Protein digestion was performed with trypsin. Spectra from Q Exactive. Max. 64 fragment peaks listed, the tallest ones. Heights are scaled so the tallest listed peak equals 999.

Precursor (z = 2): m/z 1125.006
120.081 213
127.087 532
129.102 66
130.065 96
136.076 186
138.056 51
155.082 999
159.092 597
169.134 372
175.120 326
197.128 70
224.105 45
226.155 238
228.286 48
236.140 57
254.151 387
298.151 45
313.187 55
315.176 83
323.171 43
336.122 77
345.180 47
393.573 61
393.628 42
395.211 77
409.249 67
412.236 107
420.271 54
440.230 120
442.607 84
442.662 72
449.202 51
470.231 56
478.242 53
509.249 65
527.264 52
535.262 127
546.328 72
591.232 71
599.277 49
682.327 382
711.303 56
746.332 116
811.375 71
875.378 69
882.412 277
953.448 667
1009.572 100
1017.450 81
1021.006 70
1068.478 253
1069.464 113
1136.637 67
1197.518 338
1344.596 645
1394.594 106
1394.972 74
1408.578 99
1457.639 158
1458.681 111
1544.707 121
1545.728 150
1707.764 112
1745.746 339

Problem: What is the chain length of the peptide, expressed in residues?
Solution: The peptide is 20 residues long.

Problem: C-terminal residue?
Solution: Arginine, symbol R.

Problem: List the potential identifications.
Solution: GPVWSNSLFEDAAEFGYGM[Oxidation]R
Probability correct: 99%

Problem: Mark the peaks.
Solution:
155.082 b2
953.448 y9-CH4SO
1344.596 y12-CH4SO
159.092 W immonium
127.087 a2
254.151 b3
169.134 internal-PV-CO
1197.518 y11-CH4SO
175.120 y1
882.412 y8-CH4SO
1068.478 y10-CH4SO
226.155 a3
120.081 F immonium
136.076 Y immonium
535.262 y5-CH4SO
1544.707 y14-CH4SO
440.230 b4
746.332 y6
1707.764 b16
412.236 a4
1408.578 y12
1017.450 y9
811.375 y7-CH4SO
197.128 internal-PV
875.378 y7
509.249 b5-H2O
236.140 b3-H2O
478.242 y4-CH4SO
527.264 b5